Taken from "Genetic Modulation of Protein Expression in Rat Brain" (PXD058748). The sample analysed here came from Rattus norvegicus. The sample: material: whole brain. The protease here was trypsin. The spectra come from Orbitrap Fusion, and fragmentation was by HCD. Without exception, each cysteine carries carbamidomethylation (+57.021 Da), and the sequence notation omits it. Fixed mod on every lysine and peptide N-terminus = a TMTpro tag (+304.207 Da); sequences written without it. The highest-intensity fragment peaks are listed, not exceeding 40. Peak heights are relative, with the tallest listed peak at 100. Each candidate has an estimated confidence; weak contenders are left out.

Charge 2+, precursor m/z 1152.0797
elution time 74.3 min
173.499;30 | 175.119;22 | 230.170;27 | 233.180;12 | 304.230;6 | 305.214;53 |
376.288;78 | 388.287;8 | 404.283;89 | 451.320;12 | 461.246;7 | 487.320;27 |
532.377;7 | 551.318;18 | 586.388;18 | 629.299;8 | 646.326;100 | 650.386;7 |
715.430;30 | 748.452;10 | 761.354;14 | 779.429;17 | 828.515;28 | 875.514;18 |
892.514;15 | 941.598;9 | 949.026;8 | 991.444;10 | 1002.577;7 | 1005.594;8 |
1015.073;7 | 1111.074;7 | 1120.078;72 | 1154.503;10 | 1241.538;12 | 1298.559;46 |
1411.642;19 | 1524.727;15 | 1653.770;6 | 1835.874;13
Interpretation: VM(+15.99)VELLGSYTEDNASQAR (0.99)
Theoretical neutral mass: 2302.1436 Da
Precursor mass error: +0.6 ppm
Intensity explained: 82%
Cleavages seen: 13 of 17
Protein: Eukaryotic translation initiation factor 3 subunit M (Eif3m, A6HNV6)
Precursor neutral mass: 2302.145 Da
Order taken from the database: T10-E11, N13-A14, S15-A17
Explained peaks: [(175.119, "y1"), (461.246, "y4"), (646.326, "y6"), (761.354, "y7"), (991.444, "y9"), (1154.503, "y10"), (1241.538, "y11"), (1298.559, "y12"), (1411.642, "y13"), (1524.727, "y14"), (1653.770, "y15"), (404.283, "b1"), (551.318, "b2"), (650.386, "b3"), (779.429, "b4"), (892.514, "b5"), (1005.594, "b6"), (629.299, "y6-NH3"), (1835.874, "y17-CH4SO"), (487.320, "b2-CH4SO"), (586.388, "b3-CH4SO"), (715.430, "b4-CH4SO"), (828.515, "b5-CH4SO"), (941.598, "b6-CH4SO"), (376.288, "a1"), (1120.078, "parent-CH4SO++"), (305.214, "intact tag")]